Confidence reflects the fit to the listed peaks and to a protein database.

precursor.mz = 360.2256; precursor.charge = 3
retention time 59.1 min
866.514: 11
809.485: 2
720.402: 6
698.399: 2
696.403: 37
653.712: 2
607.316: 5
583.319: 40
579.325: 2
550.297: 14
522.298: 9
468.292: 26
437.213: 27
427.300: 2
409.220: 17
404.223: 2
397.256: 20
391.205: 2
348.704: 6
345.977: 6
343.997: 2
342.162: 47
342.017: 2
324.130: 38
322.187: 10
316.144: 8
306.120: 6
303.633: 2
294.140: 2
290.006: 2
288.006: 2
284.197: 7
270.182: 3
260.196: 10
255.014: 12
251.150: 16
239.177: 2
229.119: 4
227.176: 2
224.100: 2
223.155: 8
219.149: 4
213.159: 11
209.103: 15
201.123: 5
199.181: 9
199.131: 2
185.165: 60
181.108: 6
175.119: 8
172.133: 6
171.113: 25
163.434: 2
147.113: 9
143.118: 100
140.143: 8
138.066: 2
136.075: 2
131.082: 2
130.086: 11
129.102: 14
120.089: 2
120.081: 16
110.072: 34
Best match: VLGLLDAHLK - firm
Modifications: none | Intensity explained: 49% | Backbone bonds with an ion: 8 of 9 | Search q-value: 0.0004 | Neutral mass: 1077.655 Da | Stretches of unproven order: V1-L2
Ion assignments: 110.072 imm H, 129.102 y1-H2O, 130.086 y1-NH3, 147.113 y1, 185.165 a2, 199.131 y3++, 213.159 b2, 260.196 y2, 270.182 b3, 284.197 internal LGL, 322.187 internal AHL, 324.130 internal DAH, 348.704 y6++, 397.256 y3, 437.213 internal LDAH, 468.292 y4, 583.319 y5, 696.403 y6, 809.485 y7, 866.514 y8

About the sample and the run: The sample was taken from Sus scrofa domesticus. Conditions of this sample: strain: primary endometrial cells; material: extracellular vesicles from cell culture medium; medium: DMEM without fetal bovine serum. Digestion protease: trypsin. The instrument used was Q Exactive.